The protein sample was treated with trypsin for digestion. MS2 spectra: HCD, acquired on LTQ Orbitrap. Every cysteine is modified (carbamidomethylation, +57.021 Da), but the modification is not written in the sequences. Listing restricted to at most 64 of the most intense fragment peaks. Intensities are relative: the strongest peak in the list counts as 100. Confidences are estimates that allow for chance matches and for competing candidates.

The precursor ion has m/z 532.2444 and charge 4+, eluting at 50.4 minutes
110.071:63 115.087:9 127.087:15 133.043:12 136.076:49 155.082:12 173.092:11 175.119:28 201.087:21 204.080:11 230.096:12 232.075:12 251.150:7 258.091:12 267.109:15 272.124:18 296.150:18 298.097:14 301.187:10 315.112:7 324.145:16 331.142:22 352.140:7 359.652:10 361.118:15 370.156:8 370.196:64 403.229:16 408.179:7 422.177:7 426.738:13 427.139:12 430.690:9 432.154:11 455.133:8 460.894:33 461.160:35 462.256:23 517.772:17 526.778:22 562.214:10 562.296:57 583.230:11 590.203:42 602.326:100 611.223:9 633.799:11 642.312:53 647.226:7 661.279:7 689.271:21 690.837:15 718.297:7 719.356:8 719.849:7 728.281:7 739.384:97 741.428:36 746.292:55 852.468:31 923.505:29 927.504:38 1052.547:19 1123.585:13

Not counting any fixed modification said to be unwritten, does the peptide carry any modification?
Negative.

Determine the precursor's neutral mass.
Evaluating 4 × (m/z − 1.00728) gives 2124.948 Da.

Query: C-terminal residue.
R (arginine).

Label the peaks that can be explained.
602.326 (y5) | 739.384 (y6) | 370.196 (y6++) | 110.071 (H immonium) | 562.296 (y10++) | 746.292 (b6) | 642.312 (y11++) | 136.076 (Y immonium) | 590.203 (b4) | 461.160 (b3) | 460.894 (y12+++) | 852.468 (y7) | 923.505 (y8) | 175.119 (y1) | 462.256 (y8++) | 526.778 (y9++) | 201.087 (int AE) | 689.271 (b5) | 1052.547 (y9) | 272.124 (int AEA) | 517.772 (y9-H2O++) | 403.229 (y3) | 127.087 (int GP-CO) | 361.118 (int CAE) | 690.837 (y12++) | 267.109 (int HE) | 298.097 (int CH) | 1123.585 (y10) | 426.738 (y7++) | 427.139 (int CHE) | 133.043 (C(cam) immonium) | 155.082 (int GP) | 230.096 (int PC-CO) | 232.075 (int CA) | 258.091 (int PC) | 173.092 (int AE-CO) | 432.154 (int CAEA) | 633.799 (y11-NH3++) | 204.080 (int CA-CO) | 422.177 (b7++) | 315.112 (int GPC) | 661.279 (a5) | 718.297 (a6) | 728.281 (b6-H2O) | 251.150 (int LH)

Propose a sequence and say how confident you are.
YCHEVGPCAEALHAQVER (99%)

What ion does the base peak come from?
It is y5 at m/z 602.326: the last 5 residues (AQVER), charge 1+.

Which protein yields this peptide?
Myb-binding protein 1A (Mybbp1a, Q7TPV4), residues 889 to 906.

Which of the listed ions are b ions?
b3, b4, b5, b6 and b7.